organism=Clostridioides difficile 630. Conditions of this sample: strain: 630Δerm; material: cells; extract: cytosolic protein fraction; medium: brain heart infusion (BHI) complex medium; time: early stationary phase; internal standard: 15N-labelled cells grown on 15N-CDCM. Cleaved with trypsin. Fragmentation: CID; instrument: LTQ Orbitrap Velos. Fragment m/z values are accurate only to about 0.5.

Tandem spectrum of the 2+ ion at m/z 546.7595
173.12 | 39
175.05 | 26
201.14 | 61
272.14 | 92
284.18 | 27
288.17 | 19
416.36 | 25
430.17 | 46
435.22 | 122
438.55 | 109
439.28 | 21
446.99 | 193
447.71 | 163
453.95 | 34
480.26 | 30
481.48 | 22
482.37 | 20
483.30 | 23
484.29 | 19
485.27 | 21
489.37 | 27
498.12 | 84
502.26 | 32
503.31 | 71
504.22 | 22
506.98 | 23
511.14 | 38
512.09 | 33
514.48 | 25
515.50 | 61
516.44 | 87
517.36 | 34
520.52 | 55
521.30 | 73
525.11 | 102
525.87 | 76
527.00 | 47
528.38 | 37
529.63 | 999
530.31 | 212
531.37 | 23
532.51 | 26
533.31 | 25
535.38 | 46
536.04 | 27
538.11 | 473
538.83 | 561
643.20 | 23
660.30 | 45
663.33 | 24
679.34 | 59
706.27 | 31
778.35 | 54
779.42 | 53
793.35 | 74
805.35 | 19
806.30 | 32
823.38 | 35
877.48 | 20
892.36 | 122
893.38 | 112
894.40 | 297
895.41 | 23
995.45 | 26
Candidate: SINDM(+15.99)NNLR (99%)
Modifications: oxidation on M5
Monoisotopic mass: 1091.5030 Da
Mass error: +1.4 ppm
Explained intensity: 21%
Cleavages seen: 6 of 8
Species: Clostridioides difficile
Neutral mass: 1091.504 Da
Stretches of unproven order: S1-I2
Fragment matches: y1 at 175.05, y2 at 288.17, y4 at 516.44, y6 at 778.35, y7 at 892.36, y7^2+ at 446.99, b2 at 201.14, b4 at 430.17, b7 at 805.35, a2 at 173.12, parent-18^2+ at 538.11, y4 iso1 at 517.36